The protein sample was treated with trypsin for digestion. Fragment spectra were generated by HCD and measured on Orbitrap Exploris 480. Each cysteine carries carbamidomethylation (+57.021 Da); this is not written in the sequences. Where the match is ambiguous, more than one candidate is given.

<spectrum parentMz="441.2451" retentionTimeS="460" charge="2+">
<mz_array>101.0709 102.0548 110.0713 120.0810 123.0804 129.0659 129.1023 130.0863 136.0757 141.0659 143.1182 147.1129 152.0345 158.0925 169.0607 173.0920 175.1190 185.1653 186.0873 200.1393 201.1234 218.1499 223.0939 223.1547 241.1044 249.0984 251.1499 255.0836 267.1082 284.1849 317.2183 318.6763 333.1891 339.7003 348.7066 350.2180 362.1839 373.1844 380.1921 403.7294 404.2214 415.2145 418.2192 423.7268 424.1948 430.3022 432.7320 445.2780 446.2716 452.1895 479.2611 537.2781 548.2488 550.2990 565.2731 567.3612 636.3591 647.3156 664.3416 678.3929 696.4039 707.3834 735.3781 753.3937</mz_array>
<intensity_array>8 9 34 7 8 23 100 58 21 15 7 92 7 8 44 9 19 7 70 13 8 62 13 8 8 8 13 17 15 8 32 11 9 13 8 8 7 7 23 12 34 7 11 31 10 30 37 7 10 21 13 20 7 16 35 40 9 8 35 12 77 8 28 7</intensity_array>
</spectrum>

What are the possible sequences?
GQEHLVAK [near certain]

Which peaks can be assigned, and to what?
Q immonium at 101.0709, E immonium at 102.0548, H immonium at 110.0713, y1-H2O at 129.1023, y1-NH3 at 130.0863, y1 at 147.1129, a2 at 158.0925, b2-NH3 at 169.0607, b2 at 186.0873, y2-H2O at 200.1393, y2-NH3 at 201.1234, y2 at 218.1499, internal-HL-CO at 223.1547, internal-EH-H2O at 249.0984, internal-HL at 251.1499, internal-EH at 267.1082, y5++ at 284.1849, y3 at 317.2183, y6-H2O++ at 339.7003, y6++ at 348.7066, internal-HLV at 350.2180, internal-EHL-H2O at 362.1839, internal-EHL at 380.1921, y7-H2O++ at 403.7294, y7-NH3++ at 404.2214, a4 at 424.1948, y4 at 430.3022, parent-NH3++ at 432.7320, b4 at 452.1895, internal-EHLV at 479.2611, a5 at 537.2781, b5-NH3 at 548.2488, b5 at 565.2731, y5 at 567.3612, b6-NH3 at 647.3156, b6 at 664.3416, y6-H2O at 678.3929, y6 at 696.4039, a7 at 707.3834, b7 at 735.3781

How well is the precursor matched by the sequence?
Error in ppm: -1.2 (calculated m/z 441.2456).

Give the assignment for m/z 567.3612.
m/z 567.3612 is y5: the last 5 residues (HLVAK), charge 1+.

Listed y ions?
y1, y2, y3, y4, y5 and y6.

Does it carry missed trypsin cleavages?
Missed sites: 0.